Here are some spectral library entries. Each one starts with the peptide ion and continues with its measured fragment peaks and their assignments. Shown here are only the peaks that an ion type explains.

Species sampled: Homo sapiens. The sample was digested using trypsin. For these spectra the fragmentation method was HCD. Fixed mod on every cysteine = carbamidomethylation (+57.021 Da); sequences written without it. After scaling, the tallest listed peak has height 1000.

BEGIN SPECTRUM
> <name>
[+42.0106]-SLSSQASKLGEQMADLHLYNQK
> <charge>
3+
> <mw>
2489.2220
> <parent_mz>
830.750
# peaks
[101.071, 668] imm Q
[102.055, 501] a1+
[110.071, 317] imm H
[129.102, 875] y1-H2O+
[130.086, 337] y1-NH3+
[136.076, 543] imm Y
[147.113, 767] y1+
[171.113, 623] LG internal
[187.072, 375] GE internal
[201.123, 236] LS internal
[215.139, 639] a2+
[240.098, 374] EQ-H2O internal
[243.134, 746] b2+
[258.108, 607] EQ internal
[258.143, 361] y2-NH3+
[275.170, 399] y2+
[300.155, 471] LGE internal
[315.129, 665] GEQ internal
[372.185, 265] y3-NH3+
[389.213, 721] y3+
[428.212, 446] LGEQ internal
[552.277, 1000] y4+
[665.363, 641] y5+
[672.325, 435] y11-NH3++
[703.337, 292] b7+
[773.863, 338] y13++
[802.422, 891] y6+
[821.902, 381] y14-NH3++
[915.508, 513] y7+
[1030.529, 687] y8+
[1101.569, 906] y9+
[1108.542, 299] b20++
[1232.608, 509] y10+
[1233.605, 540] y10+ iso1
END SPECTRUM
Confidence: very strong, 99%